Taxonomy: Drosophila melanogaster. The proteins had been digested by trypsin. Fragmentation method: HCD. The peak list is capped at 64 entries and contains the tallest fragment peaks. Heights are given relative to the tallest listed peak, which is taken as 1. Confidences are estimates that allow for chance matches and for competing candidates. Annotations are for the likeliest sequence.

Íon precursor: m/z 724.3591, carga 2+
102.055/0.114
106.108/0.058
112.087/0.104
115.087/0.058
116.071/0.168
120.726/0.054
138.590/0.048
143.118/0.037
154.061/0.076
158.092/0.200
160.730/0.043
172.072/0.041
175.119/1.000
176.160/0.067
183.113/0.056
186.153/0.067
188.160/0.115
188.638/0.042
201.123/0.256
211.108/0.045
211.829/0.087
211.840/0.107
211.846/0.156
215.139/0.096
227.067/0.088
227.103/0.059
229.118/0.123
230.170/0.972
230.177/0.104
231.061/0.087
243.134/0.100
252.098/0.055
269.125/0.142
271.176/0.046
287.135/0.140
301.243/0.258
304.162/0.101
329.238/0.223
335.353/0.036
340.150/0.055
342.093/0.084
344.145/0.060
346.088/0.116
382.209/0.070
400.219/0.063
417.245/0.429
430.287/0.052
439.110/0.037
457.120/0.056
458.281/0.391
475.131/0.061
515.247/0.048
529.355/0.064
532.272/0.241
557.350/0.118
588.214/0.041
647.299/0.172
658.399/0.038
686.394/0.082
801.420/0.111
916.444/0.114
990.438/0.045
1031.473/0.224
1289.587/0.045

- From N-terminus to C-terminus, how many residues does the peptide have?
  The peptide is 10 residues long.

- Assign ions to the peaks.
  {"immonium E": 102.055, "immonium R-NH3": 112.087, "y1-NH3": 158.092, "y1": 175.119, "internal EV-CO": 201.123, "internal EV-H2O": 211.108, "internal LE-CO": 215.139, "internal EV": 229.118, "whole tag": 230.170, "internal DD": 231.061, "internal LE": 243.134, "y2-NH3": 287.135, "a1": 301.243, "y2": 304.162, "b1": 329.238, "internal VED": 344.145, "internal DDD": 346.088, "y3-NH3": 400.219, "y3": 417.245, "a2": 430.287, "b2": 458.281, "internal EDDD": 475.131, "y4-NH3": 515.247, "a3": 529.355, "y4": 532.272, "b3": 557.350, "y5": 647.299, "a4": 658.399, "b4": 686.394, "b5": 801.420, "b6": 916.444, "y8": 990.438, "b7": 1031.473}

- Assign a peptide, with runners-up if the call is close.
  (+229.16)-VEVEDDDLER, probability 0.99